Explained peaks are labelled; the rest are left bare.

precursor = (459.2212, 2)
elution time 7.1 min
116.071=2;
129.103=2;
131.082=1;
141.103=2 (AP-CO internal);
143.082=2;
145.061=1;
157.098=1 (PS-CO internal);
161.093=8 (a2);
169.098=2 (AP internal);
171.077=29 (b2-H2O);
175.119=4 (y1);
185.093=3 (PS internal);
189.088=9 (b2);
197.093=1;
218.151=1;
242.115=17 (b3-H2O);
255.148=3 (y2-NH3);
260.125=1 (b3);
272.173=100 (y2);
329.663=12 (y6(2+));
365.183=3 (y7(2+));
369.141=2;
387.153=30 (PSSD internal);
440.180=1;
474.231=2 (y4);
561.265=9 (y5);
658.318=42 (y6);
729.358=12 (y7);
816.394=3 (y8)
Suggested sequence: TSAPSSDPR, probability 0.99
Mods: none; Calculated mass: 916.4250 Da; Share of listed intensity explained: 95%; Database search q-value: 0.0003; Observed mass: 916.428 Da; Cleavage: one end was not made by the enzyme; Residues whose order the peaks leave open: S6-D7

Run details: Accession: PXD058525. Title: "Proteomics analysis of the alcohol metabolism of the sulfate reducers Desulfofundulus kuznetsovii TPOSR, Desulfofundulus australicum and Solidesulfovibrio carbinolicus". Sample details: material: cells; genotype: wild type; treatment: electron donor: methanol; dose: 20 mM; medium: sulfate basal medium with cobalt and vitamin B12; time: mid-exponential phase. Proteins were subjected to digestion with trypsin. Instrument: Orbitrap Exploris 480; fragmentation: HCD.